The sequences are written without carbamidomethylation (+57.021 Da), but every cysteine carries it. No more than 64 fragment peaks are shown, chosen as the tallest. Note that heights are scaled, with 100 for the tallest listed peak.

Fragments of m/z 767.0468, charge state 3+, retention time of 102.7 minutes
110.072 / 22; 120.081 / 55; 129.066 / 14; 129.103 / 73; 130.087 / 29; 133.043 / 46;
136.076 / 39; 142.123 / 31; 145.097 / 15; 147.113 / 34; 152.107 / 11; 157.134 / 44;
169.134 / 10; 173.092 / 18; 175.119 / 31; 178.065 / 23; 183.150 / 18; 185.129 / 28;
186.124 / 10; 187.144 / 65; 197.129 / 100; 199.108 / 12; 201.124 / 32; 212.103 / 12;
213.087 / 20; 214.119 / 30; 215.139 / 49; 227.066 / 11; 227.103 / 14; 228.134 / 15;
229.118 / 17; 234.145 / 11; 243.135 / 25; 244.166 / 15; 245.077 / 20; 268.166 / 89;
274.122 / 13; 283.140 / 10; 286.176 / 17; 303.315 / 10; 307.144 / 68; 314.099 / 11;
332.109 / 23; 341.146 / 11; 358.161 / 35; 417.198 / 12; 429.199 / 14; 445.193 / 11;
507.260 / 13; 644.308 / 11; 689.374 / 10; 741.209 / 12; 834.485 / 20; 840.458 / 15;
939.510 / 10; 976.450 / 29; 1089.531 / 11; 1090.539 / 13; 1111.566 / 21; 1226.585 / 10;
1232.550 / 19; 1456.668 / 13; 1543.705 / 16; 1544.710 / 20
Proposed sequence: ITALEDISTEDGDRLYSLCK [99%]
PTMs: only the fixed ones
Elemental formula: C97H159N25O37S
Calculated mass: 2298.1049 Da
Matched intensity: 50%
Bonds covered: 10 of 19
Protein: Centromere/kinetochore protein zw10 homolog (Zw10, O54692)
Residues: 668-687
Protein's organism: Mus musculus
Precursor neutral mass: 2298.119 Da
Peak identities:
- 147.113: y1+
- 307.144: y2+
- 507.260: y4+
- 939.510: y7+
- 1111.566: y9+
- 1226.585: y10+
- 1456.668: y12+
- 1543.705: y13+
- 215.139: b2+
- 286.176: b3+
- 129.103: y1-H2O+
- 130.087: y1-NH3+
- 197.129: b2-H2O+
- 268.166: b3-H2O+
- 187.144: a2+
- 358.161: internal LED
- 417.198: internal DIST
- 429.199: internal ALED
- 445.193: internal EDIS
- 133.043: immonium C(cam)
- 136.076: immonium Y
- 1544.710: y13+ isotope

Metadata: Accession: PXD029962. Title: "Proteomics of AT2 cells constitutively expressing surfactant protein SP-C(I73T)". The sample material stems from Mus musculus. The sample: strain: C57BL/6J; material: isolated lung alveolar type 2 cells; genotype: Sftpc I73T knock-in with Emc3 deletion in AT2 cells (I73T/CreERT;Emc3 flox/flox). Peptides were generated by digestion with trypsin. Peptides were fragmented with HCD and the spectra were recorded on Q Exactive HF.